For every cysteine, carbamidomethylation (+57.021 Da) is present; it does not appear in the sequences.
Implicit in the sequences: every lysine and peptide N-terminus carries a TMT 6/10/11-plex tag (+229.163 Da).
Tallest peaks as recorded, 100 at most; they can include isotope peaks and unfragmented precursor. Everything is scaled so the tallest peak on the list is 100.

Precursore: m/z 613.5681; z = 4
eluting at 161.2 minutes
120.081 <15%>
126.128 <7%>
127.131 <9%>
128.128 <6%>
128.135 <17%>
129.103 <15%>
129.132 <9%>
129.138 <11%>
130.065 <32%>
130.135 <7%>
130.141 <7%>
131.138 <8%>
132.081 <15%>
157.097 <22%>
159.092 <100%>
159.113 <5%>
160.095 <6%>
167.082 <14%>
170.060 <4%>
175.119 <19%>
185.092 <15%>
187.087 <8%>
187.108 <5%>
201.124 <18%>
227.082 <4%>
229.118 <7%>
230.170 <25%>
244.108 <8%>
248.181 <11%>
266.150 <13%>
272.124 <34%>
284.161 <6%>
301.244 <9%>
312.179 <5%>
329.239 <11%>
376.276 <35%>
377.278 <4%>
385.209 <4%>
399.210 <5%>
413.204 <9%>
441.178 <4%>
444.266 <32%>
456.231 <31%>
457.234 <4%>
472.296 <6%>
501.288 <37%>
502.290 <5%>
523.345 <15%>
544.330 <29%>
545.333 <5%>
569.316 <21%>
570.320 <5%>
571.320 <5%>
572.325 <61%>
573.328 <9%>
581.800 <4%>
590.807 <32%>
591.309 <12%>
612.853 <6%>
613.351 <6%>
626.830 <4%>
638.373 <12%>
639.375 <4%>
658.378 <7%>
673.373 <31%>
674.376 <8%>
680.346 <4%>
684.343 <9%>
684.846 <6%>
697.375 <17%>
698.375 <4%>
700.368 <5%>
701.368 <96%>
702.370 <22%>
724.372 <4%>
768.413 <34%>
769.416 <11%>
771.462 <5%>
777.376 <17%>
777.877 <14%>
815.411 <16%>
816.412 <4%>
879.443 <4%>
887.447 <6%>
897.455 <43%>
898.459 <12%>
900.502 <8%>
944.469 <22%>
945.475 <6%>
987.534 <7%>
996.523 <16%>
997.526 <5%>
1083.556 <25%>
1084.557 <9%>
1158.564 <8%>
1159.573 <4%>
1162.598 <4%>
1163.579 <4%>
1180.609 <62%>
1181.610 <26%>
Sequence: VDGAEWGVDLPSVEAQLGSHR - 99%
Modified residues: only the fixed ones | Chemical formula: C104[13C]4H168N29[15N]O35 | Calculated mass: 2450.2393 Da | Precursor mass error: +1.6 ppm | Cleavages seen: 19 of 20 | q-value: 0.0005 | Precursor neutral mass: 2450.243 Da | Stretches of unproven order: V8-D9
Explained peaks: reporter ion 126.128, reporter ion 127.131, reporter ion 128.128, reporter ion 128.135, internal GV-CO 129.103, reporter ion 129.132, reporter ion 129.138, reporter ion 130.135, reporter ion 130.141, reporter ion 131.138, internal GV 157.097, Imm-W 159.092, internal SV-CO 159.113, Imm-W 13C 160.095, internal PS-H2O 167.082, y1 175.119, internal PS 185.092, internal SV 187.108, internal DL-CO 201.124, internal DL 229.118, whole tag 230.170, internal WG 244.108, internal PSV-H2O 266.150, internal GVD 272.124, internal PSV 284.161, a1 301.244, y2 312.179, b1 329.239, internal GVDL 385.209, y3 399.210, internal DLPS 413.204, b2 444.266, y4 456.231, y4 13C 457.234, b3 501.288, b3 13C 502.290, a4 544.330, a4 13C 545.333, y5 569.316, y5 13C 570.320, b4 572.325, b4 13C 573.328, y11-H2O 2+ 581.800, y11 2+ 590.807, y11 2+ 13C 591.309, a5 673.373, a5 13C 674.376, y6-NH3 680.346, y6 697.375, y6 13C 698.375, b5 701.368, b5 13C 702.370, y7 768.413, y7 13C 769.416, y8-H2O 879.443, b6 887.447, y8 897.455, y8 13C 898.459, b7 944.469, b7 13C 945.475, y9 996.523, y9 13C 997.526, y10 1083.556, y10 13C 1084.557, b9 1158.564, b9 13C 1159.573, y11-H2O 1162.598, y11-NH3 1163.579, y11 1180.609, y11 13C 1181.610

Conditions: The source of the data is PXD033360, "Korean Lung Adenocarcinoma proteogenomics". Taxonomy: Homo sapiens. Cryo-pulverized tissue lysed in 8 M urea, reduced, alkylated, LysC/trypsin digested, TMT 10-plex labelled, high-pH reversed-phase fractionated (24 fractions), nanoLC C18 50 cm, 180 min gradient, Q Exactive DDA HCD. Conditions of this sample: material: lung tissue; clinical group: never-smoker lung adenocarcinoma without EGFR or ALK alteration; extract: tryptic peptides, high-pH reversed-phase fraction, global proteome; fraction: 7. Protease used: trypsin. Recorded with HCD fragmentation (instrument: Q Exactive).